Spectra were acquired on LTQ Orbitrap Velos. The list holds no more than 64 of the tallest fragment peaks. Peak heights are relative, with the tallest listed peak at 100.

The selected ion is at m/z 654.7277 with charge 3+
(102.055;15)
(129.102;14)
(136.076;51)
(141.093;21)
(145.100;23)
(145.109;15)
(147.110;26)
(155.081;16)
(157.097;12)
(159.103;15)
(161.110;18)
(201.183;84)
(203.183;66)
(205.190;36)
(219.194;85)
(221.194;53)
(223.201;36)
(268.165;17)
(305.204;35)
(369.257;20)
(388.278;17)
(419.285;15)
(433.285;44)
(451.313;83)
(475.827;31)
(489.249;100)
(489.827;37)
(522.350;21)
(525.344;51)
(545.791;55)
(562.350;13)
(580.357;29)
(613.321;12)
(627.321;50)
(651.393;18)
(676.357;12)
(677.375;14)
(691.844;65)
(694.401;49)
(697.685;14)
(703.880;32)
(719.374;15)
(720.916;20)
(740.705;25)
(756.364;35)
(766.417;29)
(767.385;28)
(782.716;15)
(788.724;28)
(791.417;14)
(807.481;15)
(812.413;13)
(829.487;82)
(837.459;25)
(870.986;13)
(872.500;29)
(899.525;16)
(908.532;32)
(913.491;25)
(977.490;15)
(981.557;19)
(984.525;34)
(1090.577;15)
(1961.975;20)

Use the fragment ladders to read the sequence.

The uncharged mass of the precursor at m/z 654.7277 (3+) is 1961.161 Da.

y ladder (C-terminus first), start = water + proton (19.018):
y1 451.313: +432.295 = K(+304.21)
y2 522.350: +71.037 = A
y3 651.393: +129.043 = E
y4 766.417: +115.024 = D
y5 913.491: +147.074 = F
y6 984.525: +71.034 = A
Subtract the last y ion from the whole peptide (MH+): 977.64 = an unread stretch

Sequence with mass gaps: <gap 977.64>AFDEAK[iTRAQ8plex].

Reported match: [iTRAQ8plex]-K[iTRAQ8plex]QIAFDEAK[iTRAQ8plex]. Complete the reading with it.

[iTRAQ8plex]-K[iTRAQ8plex]QI weighs 977.648, for the gap of 977.64.
Its calculated mass is 1961.171 Da, and the precursor gives 1961.161.

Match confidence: 99%
Peak assignments:
E immonium: 102.06
intact tag: 305.20
b1^2: 369.26
b2^2: 433.29
y1: 451.31
b3^2: 489.83
y2: 522.35
b4^2: 525.34
y3: 651.39
b7^2: 720.92
y4: 766.42
y5: 913.49
y6: 984.53